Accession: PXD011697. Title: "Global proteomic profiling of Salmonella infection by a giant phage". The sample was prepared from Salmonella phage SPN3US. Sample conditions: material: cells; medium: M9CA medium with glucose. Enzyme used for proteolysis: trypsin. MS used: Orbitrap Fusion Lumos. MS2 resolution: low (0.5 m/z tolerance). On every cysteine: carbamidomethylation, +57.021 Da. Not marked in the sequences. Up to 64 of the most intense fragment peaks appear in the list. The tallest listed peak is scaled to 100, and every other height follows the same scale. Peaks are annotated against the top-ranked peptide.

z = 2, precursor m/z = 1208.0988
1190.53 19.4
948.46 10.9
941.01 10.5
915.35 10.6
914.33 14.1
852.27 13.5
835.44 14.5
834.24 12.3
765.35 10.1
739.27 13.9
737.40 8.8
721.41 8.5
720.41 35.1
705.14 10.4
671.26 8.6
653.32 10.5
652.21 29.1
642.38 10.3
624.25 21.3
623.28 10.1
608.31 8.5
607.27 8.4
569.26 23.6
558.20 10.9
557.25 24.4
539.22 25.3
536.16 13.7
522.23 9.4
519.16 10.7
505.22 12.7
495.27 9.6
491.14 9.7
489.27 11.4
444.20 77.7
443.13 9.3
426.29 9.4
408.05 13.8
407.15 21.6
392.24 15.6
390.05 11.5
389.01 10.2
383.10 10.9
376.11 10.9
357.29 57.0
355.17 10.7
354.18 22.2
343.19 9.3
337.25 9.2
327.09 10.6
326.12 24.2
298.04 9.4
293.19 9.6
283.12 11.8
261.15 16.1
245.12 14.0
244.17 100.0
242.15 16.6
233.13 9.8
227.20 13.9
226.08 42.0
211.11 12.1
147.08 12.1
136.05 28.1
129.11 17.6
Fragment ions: y1-18 = 129.11 | Imm-Y = 136.05 | y1 = 147.08 | b2-18 or y2-18 = 226.08 | y2 or b2 = 244.17 | b3-18 = 389.01 | b3-17 = 390.05 | b3 = 407.15 | b4-17 = 519.16 | b4 = 536.16 | y5 = 569.26 | y13^2+ = 720.41 | y8 = 914.33 | y8 M+1 = 915.35 | a9 = 948.46
Best hit: QDYEPQGASVTILVSEEPIDPK
Posterior probability: 0.90
PTMs: none
Molecular formula: C106H167N25O39
Calculated mass: 2414.1853 Da
Error: -0.9 ppm
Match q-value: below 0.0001
Precursor neutral mass: 2414.183 Da
Order not fixed by the main ion series: Q1-Y3, P5-S9, V10-V14, S15-E17, P18-P21